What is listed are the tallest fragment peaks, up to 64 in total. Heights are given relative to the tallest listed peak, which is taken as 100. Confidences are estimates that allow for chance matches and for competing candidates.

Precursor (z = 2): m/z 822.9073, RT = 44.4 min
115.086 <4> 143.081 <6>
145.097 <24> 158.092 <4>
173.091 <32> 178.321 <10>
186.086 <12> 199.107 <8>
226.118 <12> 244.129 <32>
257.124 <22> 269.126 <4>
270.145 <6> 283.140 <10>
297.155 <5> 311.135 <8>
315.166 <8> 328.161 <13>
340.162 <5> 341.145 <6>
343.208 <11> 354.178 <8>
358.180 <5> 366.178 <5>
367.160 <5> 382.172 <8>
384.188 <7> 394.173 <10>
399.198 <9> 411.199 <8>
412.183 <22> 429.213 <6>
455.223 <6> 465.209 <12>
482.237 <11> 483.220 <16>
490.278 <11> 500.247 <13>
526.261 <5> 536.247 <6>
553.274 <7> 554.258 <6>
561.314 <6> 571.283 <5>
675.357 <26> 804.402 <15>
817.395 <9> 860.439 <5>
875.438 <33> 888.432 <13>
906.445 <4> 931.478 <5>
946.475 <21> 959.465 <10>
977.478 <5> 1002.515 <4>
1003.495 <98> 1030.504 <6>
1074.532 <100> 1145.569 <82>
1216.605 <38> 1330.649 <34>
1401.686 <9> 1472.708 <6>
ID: TAAANAAAGAAENAFRAP - secure
Chemical formula: C69H109N23O24 | Monoisotopic mass: 1643.8016 Da | Error: -0.9 ppm | Intensity explained: 78% | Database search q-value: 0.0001 | Protein match: Secretory carrier-associated membrane protein 3 (SCAMP3, O14828) | Residues: 330-347 | Observed mass: 1643.800 Da | Residues whose order the peaks leave open: T1-A2, R16-P18
Ions assigned: 343.208: y3, 490.278: y4, 561.314: y5, 675.357: y6, 804.402: y7, 875.438: y8, 946.475: y9, 1003.495: y10, 1074.532: y11, 1145.569: y12, 1216.605: y13, 1330.649: y14, 1401.686: y15, 173.091: b2, 244.129: b3, 315.166: b4, 429.213: b5, 500.247: b6, 571.283: b7, 226.118: b3-H2O, 297.155: b4-H2O, 411.199: b5-H2O, 412.183: b5-NH3, 482.237: b6-H2O, 483.220: b6-NH3, 553.274: b7-H2O, 554.258: b7-NH3, 145.097: a2, 115.086: int. AA-CO, 143.081: int. AA, 158.092: int. AN-CO, 186.086: int. AN, 257.124: int. AAN, 328.161: int. AAAN

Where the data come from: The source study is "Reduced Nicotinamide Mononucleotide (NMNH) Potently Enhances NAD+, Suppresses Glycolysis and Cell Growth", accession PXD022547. This sample is of Homo sapiens origin. Digestion was done with trypsin. Fragment spectra were generated by HCD and measured on Orbitrap Fusion Lumos.